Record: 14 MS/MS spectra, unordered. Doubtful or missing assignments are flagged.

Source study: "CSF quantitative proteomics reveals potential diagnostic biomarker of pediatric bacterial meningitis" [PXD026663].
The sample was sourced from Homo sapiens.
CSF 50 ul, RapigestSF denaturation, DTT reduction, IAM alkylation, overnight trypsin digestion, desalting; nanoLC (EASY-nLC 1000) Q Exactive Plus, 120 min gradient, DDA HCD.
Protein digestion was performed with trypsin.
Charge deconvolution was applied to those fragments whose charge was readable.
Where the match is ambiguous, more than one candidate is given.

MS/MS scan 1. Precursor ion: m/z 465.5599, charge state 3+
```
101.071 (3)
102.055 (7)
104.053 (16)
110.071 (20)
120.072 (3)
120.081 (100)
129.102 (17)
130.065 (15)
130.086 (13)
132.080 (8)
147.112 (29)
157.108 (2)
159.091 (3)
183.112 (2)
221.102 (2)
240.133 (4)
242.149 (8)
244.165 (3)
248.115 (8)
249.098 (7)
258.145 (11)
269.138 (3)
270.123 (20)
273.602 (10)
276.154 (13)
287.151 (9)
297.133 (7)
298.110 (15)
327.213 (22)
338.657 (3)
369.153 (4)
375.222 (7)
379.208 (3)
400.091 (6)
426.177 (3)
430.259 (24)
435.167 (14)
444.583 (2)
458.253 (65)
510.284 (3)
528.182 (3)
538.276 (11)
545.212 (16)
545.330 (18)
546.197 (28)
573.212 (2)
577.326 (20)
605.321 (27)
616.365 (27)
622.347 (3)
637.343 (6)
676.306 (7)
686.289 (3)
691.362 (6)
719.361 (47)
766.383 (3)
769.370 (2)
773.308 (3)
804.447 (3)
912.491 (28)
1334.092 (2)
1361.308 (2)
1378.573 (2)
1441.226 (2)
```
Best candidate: RLGMFNIQHC(+47.98)K
Est. probability: 90%
Annotation:
| m/z | ion |
|---|---|
| 147.112 | y1 |
| 435.167 | y3 |
| 676.306 | y5 |
| 338.657 | y5^2+ |
| 327.213 | b3 |
| 458.253 | b4 |
| 605.321 | b5 |
| 719.361 | b6 |
| 129.102 | y1-H2O |
| 130.086 | y1-NH3 |
| 545.212 | y4-H2O |
| 546.197 | y4-NH3 |
| 273.602 | y4-NH3^2+ |
| 430.259 | a4 |
| 577.326 | a5 |
| 242.149 | int(IQ) |
| 379.208 | int(IQH) |
| 101.071 | imm. Q |
| 104.053 | imm. M |
| 110.071 | imm. H |
| 120.081 | imm. F |

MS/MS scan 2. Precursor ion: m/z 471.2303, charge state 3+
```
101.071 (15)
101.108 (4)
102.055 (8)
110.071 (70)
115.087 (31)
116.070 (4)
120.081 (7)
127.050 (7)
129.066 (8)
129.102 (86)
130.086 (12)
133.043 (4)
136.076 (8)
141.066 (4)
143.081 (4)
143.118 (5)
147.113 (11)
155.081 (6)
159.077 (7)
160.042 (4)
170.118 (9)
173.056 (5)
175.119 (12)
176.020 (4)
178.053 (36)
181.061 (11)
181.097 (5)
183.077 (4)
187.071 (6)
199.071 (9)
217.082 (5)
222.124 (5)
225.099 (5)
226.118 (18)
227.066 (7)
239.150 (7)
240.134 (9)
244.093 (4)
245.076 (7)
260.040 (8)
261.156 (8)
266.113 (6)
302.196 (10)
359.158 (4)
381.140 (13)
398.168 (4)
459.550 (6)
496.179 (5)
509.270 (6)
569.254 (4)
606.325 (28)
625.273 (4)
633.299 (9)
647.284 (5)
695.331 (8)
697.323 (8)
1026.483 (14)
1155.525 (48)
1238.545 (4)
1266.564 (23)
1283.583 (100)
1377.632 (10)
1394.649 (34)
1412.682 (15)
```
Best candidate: not identified

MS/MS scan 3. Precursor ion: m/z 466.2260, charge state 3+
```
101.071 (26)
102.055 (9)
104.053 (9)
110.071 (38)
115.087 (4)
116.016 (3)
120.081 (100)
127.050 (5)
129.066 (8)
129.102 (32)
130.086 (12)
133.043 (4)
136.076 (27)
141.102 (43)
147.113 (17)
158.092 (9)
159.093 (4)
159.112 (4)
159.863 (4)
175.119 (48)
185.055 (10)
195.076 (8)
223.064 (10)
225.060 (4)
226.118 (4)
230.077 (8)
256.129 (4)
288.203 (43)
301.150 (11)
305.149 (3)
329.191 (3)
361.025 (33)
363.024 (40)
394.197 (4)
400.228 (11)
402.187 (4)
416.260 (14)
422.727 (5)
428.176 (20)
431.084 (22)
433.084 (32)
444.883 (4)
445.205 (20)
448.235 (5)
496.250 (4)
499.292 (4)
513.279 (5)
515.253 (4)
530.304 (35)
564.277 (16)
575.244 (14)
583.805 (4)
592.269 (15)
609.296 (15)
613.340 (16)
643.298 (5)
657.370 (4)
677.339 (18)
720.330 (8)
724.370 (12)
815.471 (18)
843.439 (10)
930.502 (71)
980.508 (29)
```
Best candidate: (+57.02)-KDSGFQM(+15.99)NQLR
Est. probability: 40%
Lower-ranked matches: KD(+57.02)SGFQM(+15.99)NQLR (confidence 30%); other (confidence 30%)
Annotation (first sequence):
| m/z | ion |
|---|---|
| 175.119 | y1 |
| 288.203 | y2 |
| 416.260 | y3 |
| 530.304 | y4 |
| 677.339 | y5 |
| 301.150 | b2 |
| 445.205 | b4 |
| 592.269 | b5 |
| 720.330 | b6 |
| 158.092 | y1-NH3 |
| 513.279 | y4-NH3 |
| 613.340 | y5-CH4SO |
| 428.176 | b4-NH3 |
| 575.244 | b5-NH3 |
| 564.277 | a5 |
| 101.071 | imm. Q |
| 104.053 | imm. M |
| 120.081 | imm. F |

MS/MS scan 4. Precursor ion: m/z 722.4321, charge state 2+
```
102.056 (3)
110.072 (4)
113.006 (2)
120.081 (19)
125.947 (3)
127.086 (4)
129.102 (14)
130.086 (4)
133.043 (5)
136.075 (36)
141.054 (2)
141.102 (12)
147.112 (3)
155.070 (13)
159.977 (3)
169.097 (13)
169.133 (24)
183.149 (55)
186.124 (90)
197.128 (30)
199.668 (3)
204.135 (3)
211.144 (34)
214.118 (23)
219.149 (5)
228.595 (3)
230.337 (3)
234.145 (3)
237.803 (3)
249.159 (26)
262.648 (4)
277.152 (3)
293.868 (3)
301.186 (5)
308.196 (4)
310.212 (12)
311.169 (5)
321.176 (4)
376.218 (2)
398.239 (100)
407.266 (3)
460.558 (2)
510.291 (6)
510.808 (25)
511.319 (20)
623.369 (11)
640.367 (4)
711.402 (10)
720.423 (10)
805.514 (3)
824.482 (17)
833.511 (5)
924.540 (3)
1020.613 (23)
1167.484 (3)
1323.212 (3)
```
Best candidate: no peptide assigned

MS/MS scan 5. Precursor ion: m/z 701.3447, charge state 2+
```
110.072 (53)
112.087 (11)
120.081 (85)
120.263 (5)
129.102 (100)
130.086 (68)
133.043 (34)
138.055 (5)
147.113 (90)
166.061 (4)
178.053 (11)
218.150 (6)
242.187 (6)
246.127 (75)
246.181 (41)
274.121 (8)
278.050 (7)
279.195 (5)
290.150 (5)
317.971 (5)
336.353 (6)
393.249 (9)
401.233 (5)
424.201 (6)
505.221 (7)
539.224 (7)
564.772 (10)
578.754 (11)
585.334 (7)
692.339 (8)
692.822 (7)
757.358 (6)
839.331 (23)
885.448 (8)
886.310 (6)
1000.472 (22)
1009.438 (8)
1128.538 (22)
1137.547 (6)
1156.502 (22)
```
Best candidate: C(+57.02)LKDGAGDVAFVK with a sodium ion in place of a proton (+21.982 Da); the site is not settled
Est. probability: 90%
Annotation:
| m/z | ion |
|---|---|
| 147.113 | y1 |
| 246.181 | y2 |
| 393.249 | y3 |
| 1000.472 | y10 |
| 274.121 | b2 |
| 539.224 | b4 |
| 839.331 | b8 |
| 1009.438 | b10 |
| 505.221 | b10^2+ |
| 1156.502 | b11 |
| 578.754 | b11^2+ |
| 129.102 | y1-H2O |
| 130.086 | y1-NH3 |
| 133.043 | a1 |
| 246.127 | a2 |
| 692.339 | prec-H2O^2+ |
| 242.187 | int(LK) |
| 120.081 | imm. F |

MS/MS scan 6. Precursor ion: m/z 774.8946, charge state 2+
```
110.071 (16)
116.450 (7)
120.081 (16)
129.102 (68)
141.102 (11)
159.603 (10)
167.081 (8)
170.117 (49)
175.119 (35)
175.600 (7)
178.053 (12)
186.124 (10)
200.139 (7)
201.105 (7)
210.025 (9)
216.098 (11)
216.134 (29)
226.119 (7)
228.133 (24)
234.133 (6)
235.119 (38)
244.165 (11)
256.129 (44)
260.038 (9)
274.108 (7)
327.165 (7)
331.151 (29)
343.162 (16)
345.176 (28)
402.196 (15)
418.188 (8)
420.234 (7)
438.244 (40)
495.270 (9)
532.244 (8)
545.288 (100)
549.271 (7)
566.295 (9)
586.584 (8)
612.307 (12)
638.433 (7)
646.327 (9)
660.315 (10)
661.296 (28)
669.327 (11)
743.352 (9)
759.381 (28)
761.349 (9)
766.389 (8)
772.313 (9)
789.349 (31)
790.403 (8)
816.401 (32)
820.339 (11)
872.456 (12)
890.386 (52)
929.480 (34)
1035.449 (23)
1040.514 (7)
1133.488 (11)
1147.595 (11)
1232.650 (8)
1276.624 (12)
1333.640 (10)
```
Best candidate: (+57.02)-SKEFQLFSSPHGK
Est. probability: 25%
Lower-ranked matches: SKE(+57.02)FQLFSSPHGK (confidence 25%); SK(+57.02)EFQLFSSPHGK (confidence 15%); other (confidence 35%)
Annotation (first sequence):
| m/z | ion |
|---|---|
| 438.244 | y4 |
| 612.307 | y6 |
| 759.381 | y7 |
| 872.456 | y8 |
| 1147.595 | y10 |
| 1276.624 | y11 |
| 402.196 | b3 |
| 549.271 | b4 |
| 790.403 | b6 |
| 129.102 | y1-H2O |
| 186.124 | y2-H2O |
| 420.234 | y4-H2O |
| 256.129 | b2-NH3 |
| 532.244 | b4-NH3 |
| 766.389 | prec-NH3^2+ |
| 110.071 | imm. H |
| 120.081 | imm. F |

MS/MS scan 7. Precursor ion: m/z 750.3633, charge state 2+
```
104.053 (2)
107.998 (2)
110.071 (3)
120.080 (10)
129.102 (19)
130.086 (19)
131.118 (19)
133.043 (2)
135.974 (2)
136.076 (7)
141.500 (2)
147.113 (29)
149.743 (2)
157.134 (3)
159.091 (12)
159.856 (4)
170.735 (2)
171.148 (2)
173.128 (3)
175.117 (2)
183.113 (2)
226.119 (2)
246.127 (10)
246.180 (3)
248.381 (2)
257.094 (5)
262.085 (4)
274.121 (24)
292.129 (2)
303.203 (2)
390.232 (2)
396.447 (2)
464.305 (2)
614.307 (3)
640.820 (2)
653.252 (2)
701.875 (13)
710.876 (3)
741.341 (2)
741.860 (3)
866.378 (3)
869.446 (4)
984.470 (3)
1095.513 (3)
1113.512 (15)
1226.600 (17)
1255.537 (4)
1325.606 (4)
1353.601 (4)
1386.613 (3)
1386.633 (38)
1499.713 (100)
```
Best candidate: IC(+57.02)LEDNVLMSGVK, carrying a sodium ion in place of a proton (+21.982 Da) at an undetermined site
Est. probability: 90%
Annotation:
| m/z | ion |
|---|---|
| 147.113 | y1 |
| 246.180 | y2 |
| 303.203 | y3 |
| 390.232 | y4 |
| 984.470 | y9 |
| 1113.512 | y10 |
| 1226.600 | y11 |
| 1386.633 | y12 |
| 274.121 | b2 |
| 653.252 | b5 |
| 866.378 | b7 |
| 1353.601 | b12 |
| 129.102 | y1-H2O |
| 130.086 | y1-NH3 |
| 1095.513 | y10-H2O |
| 246.127 | a2 |
| 1325.606 | a12 |
| 741.860 | prec-NH3^2+ |
| 1499.713 | prec |
| 104.053 | imm. M |
| 133.043 | imm. C(cam) |

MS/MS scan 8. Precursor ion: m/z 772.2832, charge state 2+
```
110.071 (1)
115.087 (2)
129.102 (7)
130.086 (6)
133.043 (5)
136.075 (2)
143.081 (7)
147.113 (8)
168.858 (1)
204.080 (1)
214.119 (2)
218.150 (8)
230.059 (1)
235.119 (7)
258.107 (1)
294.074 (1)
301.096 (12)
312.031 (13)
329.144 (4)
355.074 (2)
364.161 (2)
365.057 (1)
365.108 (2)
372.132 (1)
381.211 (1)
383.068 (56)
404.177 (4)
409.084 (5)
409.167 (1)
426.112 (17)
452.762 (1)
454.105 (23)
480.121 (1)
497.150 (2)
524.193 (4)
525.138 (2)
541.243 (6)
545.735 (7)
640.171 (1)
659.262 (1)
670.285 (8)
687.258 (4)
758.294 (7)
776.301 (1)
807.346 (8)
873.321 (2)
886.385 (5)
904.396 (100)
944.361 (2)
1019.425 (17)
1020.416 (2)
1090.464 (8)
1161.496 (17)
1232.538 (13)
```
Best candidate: C(+47.98)C(+57.02)AAADPHEC(+57.02)YAK
Est. probability: 90%
Annotation:
| m/z | ion |
|---|---|
| 147.113 | y1 |
| 218.150 | y2 |
| 381.211 | y3 |
| 541.243 | y4 |
| 670.285 | y5 |
| 807.346 | y6 |
| 404.177 | y6^2+ |
| 904.396 | y7 |
| 1019.425 | y8 |
| 1090.464 | y9 |
| 545.735 | y9^2+ |
| 1161.496 | y10 |
| 1232.538 | y11 |
| 312.031 | b2 |
| 383.068 | b3 |
| 454.105 | b4 |
| 525.138 | b5 |
| 640.171 | b6 |
| 129.102 | y1-H2O |
| 130.086 | y1-NH3 |
| 886.385 | y7-H2O |
| 365.057 | b3-H2O |
| 355.074 | a3 |
| 426.112 | a4 |
| 497.150 | a5 |
| 115.087 | int(AA-CO) |
| 143.081 | int(AA) |
| 214.119 | int(AAA) |
| 235.119 | int(PH) |
| 258.107 | int(AAD) |
| 329.144 | int(AAAD) |
| 364.161 | int(PHE) |
| 524.193 | int(PHEC(+57.02)) |
| 687.258 | int(PHEC(+57.02)Y) |
| 758.294 | int(PHEC(+57.02)YA) |
| 110.071 | imm. H |
| 133.043 | imm. C(cam) |
| 136.075 | imm. Y |

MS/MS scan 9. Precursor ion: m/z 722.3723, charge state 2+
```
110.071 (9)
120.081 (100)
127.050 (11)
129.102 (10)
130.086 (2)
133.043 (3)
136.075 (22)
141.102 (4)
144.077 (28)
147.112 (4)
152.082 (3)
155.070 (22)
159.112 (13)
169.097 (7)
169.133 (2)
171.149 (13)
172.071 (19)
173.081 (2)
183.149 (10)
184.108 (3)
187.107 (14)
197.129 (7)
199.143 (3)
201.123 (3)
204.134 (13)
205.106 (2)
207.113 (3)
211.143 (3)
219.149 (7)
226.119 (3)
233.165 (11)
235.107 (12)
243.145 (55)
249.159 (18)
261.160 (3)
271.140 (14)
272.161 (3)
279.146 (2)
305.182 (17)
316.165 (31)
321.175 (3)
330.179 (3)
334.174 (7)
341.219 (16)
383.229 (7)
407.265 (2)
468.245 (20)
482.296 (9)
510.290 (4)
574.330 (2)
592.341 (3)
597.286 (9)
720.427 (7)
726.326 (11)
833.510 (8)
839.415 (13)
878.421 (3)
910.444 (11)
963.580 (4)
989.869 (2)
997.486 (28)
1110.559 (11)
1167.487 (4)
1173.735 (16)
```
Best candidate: unassigned

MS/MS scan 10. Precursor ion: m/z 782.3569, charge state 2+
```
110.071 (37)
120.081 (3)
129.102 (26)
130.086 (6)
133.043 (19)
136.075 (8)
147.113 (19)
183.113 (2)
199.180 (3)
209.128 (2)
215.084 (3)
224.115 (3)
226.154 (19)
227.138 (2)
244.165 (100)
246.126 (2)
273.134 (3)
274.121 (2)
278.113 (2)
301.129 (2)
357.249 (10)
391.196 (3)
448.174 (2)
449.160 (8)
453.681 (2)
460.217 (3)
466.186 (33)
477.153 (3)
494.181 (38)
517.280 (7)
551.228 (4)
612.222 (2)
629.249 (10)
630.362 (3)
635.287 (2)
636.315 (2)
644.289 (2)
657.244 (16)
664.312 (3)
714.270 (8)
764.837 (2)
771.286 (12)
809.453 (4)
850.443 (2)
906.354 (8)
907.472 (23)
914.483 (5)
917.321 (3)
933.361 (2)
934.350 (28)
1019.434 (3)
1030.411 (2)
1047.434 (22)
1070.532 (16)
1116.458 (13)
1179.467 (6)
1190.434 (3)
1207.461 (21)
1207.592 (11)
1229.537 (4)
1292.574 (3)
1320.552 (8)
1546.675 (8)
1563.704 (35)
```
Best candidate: C(+39.99)VNHYGGYLC(+57.02)LPK
Est. probability: 70%
Lower-ranked matches: other (confidence 30%)
Annotation:
| m/z | ion |
|---|---|
| 147.113 | y1 |
| 244.165 | y2 |
| 357.249 | y3 |
| 517.280 | y4 |
| 630.362 | y5 |
| 850.443 | y7 |
| 907.472 | y8 |
| 1070.532 | y9 |
| 1207.592 | y10 |
| 494.181 | b4 |
| 657.244 | b5 |
| 714.270 | b6 |
| 771.286 | b7 |
| 934.350 | b8 |
| 1047.434 | b9 |
| 1207.461 | b10 |
| 1320.552 | b11 |
| 129.102 | y1-H2O |
| 130.086 | y1-NH3 |
| 226.154 | y2-H2O |
| 227.138 | y2-NH3 |
| 477.153 | b4-NH3 |
| 917.321 | b8-NH3 |
| 1030.411 | b9-NH3 |
| 1190.434 | b10-NH3 |
| 215.084 | a2 |
| 466.186 | a4 |
| 629.249 | a5 |
| 906.354 | a8 |
| 1019.434 | a9 |
| 1179.467 | a10 |
| 1563.704 | prec |
| 246.126 | int(LC(+57.02)-CO) |
| 273.134 | int(HY-CO) |
| 274.121 | int(LC(+57.02)) |
| 278.113 | int(YGG) |
| 301.129 | int(HY) |
| 391.196 | int(GGYL) |
| 110.071 | imm. H |
| 133.043 | imm. C(cam) |
| 136.075 | imm. Y |

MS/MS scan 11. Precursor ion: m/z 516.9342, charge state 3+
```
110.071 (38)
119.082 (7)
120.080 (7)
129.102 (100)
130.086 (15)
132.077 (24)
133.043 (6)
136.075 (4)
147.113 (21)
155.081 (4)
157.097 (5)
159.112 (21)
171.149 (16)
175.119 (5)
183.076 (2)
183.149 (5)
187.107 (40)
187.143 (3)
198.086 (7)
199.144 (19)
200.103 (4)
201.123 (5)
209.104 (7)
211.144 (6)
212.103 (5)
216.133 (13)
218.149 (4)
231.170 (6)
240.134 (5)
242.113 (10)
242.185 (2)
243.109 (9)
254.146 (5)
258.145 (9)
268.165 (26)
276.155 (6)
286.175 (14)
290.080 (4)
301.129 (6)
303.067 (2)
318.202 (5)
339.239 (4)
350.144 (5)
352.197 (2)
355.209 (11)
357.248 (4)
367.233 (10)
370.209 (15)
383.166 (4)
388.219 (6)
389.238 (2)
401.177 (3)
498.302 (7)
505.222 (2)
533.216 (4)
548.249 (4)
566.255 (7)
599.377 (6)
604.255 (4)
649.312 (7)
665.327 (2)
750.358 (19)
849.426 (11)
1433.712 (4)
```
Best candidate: (+57.02)-GQGTLSVVTMYHAK
Est. probability: 75%
Lower-ranked matches: other (confidence 25%)
Annotation:
| m/z | ion |
|---|---|
| 147.113 | y1 |
| 218.149 | y2 |
| 355.209 | y3 |
| 649.312 | y5 |
| 750.358 | y6 |
| 849.426 | y7 |
| 243.109 | b2 |
| 401.177 | b4 |
| 129.102 | y1-H2O |
| 130.086 | y1-NH3 |
| 201.123 | y2-NH3 |
| 383.166 | b4-H2O |
| 268.165 | int(SVV-H2O) |
| 286.175 | int(SVV) |
| 533.216 | int(TMYH) |
| 110.071 | imm. H |
| 136.075 | imm. Y |

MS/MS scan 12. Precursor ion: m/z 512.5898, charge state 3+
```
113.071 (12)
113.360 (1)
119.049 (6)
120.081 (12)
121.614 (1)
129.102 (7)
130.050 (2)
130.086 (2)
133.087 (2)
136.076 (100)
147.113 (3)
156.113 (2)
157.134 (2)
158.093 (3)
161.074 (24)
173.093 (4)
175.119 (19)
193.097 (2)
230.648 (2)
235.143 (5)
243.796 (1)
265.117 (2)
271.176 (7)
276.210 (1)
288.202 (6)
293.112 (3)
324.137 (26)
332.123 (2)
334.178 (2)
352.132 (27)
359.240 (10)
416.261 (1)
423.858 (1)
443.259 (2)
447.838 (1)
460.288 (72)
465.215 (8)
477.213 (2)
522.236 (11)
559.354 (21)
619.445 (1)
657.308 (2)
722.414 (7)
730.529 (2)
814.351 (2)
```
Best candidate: (+57.02)-MYLGYEYVTAIR
Est. probability: 70%
Lower-ranked matches: other (confidence 30%)
Annotation:
| m/z | ion |
|---|---|
| 175.119 | y1 |
| 288.202 | y2 |
| 359.240 | y3 |
| 460.288 | y4 |
| 230.648 | y4^2+ |
| 559.354 | y5 |
| 722.414 | y6 |
| 352.132 | b2 |
| 465.215 | b3 |
| 522.236 | b4 |
| 814.351 | b6 |
| 158.093 | y1-NH3 |
| 271.176 | y2-NH3 |
| 443.259 | y4-NH3 |
| 161.074 | a1 |
| 324.137 | a2 |
| 173.093 | int(TA) |
| 265.117 | int(YE-CO) |
| 293.112 | int(YE) |
| 334.178 | int(YLG) |
| 136.076 | imm. Y |

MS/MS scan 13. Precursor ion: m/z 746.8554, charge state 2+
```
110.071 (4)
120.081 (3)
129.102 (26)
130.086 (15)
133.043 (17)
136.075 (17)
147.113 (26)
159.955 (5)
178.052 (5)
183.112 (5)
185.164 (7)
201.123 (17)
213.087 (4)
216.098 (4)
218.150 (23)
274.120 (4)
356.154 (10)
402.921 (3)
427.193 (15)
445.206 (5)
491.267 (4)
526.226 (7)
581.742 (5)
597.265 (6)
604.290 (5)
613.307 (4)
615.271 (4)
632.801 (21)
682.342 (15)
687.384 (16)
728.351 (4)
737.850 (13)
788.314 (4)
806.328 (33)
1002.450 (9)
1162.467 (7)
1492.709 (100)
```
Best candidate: unidentified

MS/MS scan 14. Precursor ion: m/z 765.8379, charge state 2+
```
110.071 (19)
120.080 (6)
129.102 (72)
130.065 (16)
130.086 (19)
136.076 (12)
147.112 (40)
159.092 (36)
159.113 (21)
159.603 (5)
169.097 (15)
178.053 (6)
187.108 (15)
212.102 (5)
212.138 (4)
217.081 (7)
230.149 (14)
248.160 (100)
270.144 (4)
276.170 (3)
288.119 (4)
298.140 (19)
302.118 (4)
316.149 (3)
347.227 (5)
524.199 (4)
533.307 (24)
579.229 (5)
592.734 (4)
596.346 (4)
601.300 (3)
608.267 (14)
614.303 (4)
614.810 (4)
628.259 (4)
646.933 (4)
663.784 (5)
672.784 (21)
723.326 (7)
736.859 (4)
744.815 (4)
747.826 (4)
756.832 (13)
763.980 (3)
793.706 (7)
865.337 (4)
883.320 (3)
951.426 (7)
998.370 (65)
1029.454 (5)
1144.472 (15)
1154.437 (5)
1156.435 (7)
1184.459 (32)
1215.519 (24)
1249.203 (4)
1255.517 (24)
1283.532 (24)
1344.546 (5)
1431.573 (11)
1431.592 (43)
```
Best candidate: VSEADSSNADWVTK, carrying a sodium ion in place of a proton (+21.982 Da) at an undetermined site
Est. probability: 90%
Annotation:
| m/z | ion |
|---|---|
| 147.112 | y1 |
| 248.160 | y2 |
| 347.227 | y3 |
| 533.307 | y4 |
| 1029.454 | y9 |
| 1144.472 | y10 |
| 1215.519 | y11 |
| 608.267 | y11^2+ |
| 1344.546 | y12 |
| 672.784 | y12^2+ |
| 1431.592 | y13 |
| 187.108 | b2 |
| 316.149 | b3 |
| 998.370 | b10 |
| 1184.459 | b11 |
| 1283.532 | b12 |
| 129.102 | y1-H2O |
| 130.086 | y1-NH3 |
| 230.149 | y2-H2O |
| 663.784 | y12-H2O^2+ |
| 169.097 | b2-H2O |
| 298.140 | b3-H2O |
| 159.113 | a2 |
| 1255.517 | a12 |
| 756.832 | prec-H2O^2+ |
| 217.081 | int(SE) |
| 288.119 | int(SEA) |
| 159.092 | imm. W |